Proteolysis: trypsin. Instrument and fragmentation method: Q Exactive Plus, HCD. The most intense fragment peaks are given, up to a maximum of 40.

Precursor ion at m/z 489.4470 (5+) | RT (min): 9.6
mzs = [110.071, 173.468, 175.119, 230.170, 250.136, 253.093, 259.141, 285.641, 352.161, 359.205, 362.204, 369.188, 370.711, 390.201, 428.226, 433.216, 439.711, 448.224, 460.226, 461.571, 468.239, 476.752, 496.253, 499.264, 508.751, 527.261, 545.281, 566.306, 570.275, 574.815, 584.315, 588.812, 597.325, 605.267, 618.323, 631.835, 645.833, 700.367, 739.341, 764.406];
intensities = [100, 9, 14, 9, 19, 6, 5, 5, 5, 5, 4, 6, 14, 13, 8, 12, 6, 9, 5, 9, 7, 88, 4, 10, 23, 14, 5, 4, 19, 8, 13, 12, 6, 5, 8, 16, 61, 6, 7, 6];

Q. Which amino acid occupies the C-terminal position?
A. It is arginine (R).

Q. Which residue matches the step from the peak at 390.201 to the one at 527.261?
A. It works out to 137.060, which fits histidine (H) (residue mass 137.059).

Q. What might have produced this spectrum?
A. [TMT6plex]-C[Carbamidomethyl]HPDRLPANHPDRPQM[Oxidation]TR (0.99)

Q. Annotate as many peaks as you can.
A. [(110.07, "imm(H)"), (175.12, "y1+"), (230.17, "tag ion"), (259.14, "y2-NH3+"), (359.21, "y3-CH4SO+"), (362.20, "a1+"), (369.19, "int(PDR)"), (390.20, "b1+"), (428.23, "y7-CH4SO++"), (439.71, "b5-NH3++"), (448.22, "b5++"), (460.23, "y7++"), (476.75, "y8-CH4SO++"), (496.25, "b6-NH3++"), (499.26, "a2+"), (508.75, "y8++"), (527.26, "b2+"), (584.32, "y5-CH4SO+"), (588.81, "b8++"), (645.83, "b9++"), (739.34, "b4+")]

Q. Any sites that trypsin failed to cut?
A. 1, on the C-terminal side of R5.

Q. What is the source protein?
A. J domain-containing protein (CTHT_0059270, G0SD81, Chaetomium thermophilum), residues 37 to 54.